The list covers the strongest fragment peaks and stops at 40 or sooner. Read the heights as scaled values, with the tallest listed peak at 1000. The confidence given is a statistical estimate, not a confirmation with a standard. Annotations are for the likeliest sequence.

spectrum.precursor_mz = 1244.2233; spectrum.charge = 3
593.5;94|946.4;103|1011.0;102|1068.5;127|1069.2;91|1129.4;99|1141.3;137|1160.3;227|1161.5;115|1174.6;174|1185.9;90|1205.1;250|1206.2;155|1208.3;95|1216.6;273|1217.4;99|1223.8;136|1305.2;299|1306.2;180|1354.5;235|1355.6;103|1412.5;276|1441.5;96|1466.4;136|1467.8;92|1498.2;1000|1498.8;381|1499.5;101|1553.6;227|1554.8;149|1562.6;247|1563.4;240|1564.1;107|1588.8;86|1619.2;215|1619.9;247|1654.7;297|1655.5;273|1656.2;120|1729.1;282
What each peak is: 593.5 y10++, 946.4 y16++, 1011.0 y17++ +E, 1354.5 y23++, 1498.2 y26++ +GDD, 1562.6 y27++ +E, 1654.7 y29++ +AL
Proposed sequence: M[+15.9949]EFALEGDDVISSWDEVNETFDSM[+15.9949]GLHENLLR
ID confidence: tentative
Precursor neutral mass: 3729.648 Da

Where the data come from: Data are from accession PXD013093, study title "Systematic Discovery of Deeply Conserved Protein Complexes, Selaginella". Taxon: Selaginella moellendorffii. Conditions of this sample: run type: fraction series; material: green tissue; extract: native protein extract, size exclusion chromatography; fraction: SEC fraction 33. The digesting enzyme was trypsin. The experiment used Orbitrap Fusion Lumos as its mass spectrometer. Fragment m/z values are accurate only to about 0.5.